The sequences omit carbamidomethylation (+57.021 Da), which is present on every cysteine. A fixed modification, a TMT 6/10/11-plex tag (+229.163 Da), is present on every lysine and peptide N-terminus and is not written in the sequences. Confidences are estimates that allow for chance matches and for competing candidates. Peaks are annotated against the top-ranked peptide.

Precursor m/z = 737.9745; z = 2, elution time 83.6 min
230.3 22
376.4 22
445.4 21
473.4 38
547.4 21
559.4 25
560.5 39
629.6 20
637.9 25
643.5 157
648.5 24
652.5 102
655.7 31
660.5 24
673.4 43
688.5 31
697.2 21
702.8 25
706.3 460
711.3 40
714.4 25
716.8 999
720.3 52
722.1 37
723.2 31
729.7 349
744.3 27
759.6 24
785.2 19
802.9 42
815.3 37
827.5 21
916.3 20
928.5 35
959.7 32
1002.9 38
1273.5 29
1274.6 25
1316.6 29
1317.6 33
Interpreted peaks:
| m/z | ion |
|---|---|
| 673.4 | y4+ |
| 560.5 | y3+ |
| 928.5 | y7+ |
| 744.3 | y5+ |
| 376.4 | y1+ |
| 547.4 | b3+ |
Matches:
* LGFPSALALK: fairly confident
PTMs: only the fixed ones
Molecular formula: C65[13C]8H121N13[15N]2O16
Precursor mass error: +1.3 ppm
Matched intensity: 6%
Cleavages seen: 5 of 9
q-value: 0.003
Order taken from the database: L1-F3, P4-S5, A8-L9

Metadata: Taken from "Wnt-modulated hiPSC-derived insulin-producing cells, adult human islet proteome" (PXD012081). The origin of the sample is Homo sapiens. The sample: run type: fraction series; material: hiPSC-derived pancreatic endocrine cells and adult pancreatic islets (mixed in TMT pool); extract: basic pH reversed-phase peptide fraction. Digestion enzyme: trypsin. Fragmentation was carried out by CID, with Orbitrap Fusion as the instrument. Fragment masses are of low resolution, good to about 0.5 m/z.